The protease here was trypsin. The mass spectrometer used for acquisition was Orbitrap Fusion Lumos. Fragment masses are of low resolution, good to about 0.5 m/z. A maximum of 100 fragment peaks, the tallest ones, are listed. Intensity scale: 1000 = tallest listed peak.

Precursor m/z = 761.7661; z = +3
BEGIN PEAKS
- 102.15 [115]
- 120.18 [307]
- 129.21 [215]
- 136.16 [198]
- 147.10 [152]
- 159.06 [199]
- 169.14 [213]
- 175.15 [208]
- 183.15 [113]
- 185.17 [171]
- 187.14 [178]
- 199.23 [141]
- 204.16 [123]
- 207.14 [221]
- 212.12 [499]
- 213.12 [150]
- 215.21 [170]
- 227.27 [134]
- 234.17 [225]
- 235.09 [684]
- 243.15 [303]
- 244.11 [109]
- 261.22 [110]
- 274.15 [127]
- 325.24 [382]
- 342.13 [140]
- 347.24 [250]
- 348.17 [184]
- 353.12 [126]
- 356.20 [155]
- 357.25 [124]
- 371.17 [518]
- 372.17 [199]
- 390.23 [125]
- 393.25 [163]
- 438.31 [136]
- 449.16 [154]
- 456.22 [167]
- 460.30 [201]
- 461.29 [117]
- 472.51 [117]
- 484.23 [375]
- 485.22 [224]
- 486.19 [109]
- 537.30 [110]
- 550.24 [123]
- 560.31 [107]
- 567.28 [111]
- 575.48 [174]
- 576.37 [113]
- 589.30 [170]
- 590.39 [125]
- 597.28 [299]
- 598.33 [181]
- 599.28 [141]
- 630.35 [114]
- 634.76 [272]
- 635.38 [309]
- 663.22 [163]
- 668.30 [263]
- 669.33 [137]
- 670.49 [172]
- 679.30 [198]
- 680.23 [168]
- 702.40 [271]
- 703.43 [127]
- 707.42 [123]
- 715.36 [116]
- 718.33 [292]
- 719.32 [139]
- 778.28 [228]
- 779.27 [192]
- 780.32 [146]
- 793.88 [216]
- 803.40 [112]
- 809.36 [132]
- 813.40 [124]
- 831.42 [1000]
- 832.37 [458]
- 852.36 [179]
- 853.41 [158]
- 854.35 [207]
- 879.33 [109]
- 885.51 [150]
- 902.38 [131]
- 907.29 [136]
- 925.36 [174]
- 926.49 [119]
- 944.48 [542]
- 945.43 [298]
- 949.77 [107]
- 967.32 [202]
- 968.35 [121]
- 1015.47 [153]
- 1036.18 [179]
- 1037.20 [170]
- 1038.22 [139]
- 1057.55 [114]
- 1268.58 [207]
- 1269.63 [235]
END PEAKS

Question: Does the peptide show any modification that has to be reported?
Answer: No modification to report.

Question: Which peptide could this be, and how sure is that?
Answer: YALPASDIIAPNLIELEILSK
Match confidence: 99%
Close rivals: none

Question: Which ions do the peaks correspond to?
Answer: 147.10: y1, 207.14: a2, 234.17: y2, 235.09: b2, 347.24: y3, 460.30: y4, 589.30: y5, 634.76: y11++, 670.49: y12++ or b13++, 702.40: y6, 703.43: y6 isotope, 718.33: b7, 719.32: b7 isotope, 803.40: a8, 813.40: b8-H2O or y7-H2O, 831.42: b8 or y7, 944.48: b9 or y8, 1015.47: b10, 1057.55: y9